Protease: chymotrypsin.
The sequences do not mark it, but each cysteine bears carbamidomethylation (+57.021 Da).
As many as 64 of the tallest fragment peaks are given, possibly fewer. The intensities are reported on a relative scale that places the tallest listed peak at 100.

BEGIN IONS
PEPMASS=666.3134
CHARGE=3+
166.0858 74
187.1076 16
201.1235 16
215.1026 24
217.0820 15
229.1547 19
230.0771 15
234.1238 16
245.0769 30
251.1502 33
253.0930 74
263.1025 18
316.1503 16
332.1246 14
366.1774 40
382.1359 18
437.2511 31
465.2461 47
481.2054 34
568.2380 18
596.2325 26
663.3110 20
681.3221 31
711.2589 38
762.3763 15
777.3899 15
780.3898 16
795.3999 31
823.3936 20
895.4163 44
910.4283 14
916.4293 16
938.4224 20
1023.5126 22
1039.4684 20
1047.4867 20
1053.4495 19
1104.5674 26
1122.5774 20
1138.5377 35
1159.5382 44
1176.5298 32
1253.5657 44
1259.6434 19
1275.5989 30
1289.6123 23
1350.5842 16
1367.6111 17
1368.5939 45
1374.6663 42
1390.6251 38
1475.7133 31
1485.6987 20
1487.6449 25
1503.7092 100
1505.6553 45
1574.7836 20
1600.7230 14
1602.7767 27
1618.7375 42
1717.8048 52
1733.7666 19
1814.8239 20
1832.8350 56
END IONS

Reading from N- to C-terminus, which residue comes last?
Phenylalanine (F).

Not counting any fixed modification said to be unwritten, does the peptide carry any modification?
No modifications to list.

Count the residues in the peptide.
Residue count: 17.

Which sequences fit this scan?
1. VDIHDTVDKVHDEVDNF - high, 99%

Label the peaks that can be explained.
166.0858 = y1; 215.1026 = b2; 465.2461 = b4; 681.3221 = b6; 780.3898 = b7; 895.4163 = b8; 1023.5126 = b9; 1122.5774 = b10; 1259.6434 = b11; 1374.6663 = b12; 1503.7092 = b13; 1602.7767 = b14; 1717.8048 = b15; 916.4293 = b16^2+; 263.1025 = y2-NH3; 663.3110 = b6-H2O; 762.3763 = b7-H2O; 1104.5674 = b10-H2O; 1485.6987 = b13-H2O; 1814.8239 = b16-NH3; 187.1076 = a2; 437.2511 = a4; 1475.7133 = a13; 1574.7836 = a14; 316.1503 = DTV internal; 366.1774 = DIH internal; 382.1359 = HDE internal; 481.2054 = DIHD internal

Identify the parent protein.
Reticulon-like protein (ret-1, G5EDI2), residues 2931 to 2947.

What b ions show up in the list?
b2, b4, b6, b7, b8, b9, b10, b11, b12, b13, b14, b15 and b16.

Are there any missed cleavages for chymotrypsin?
No missed sites.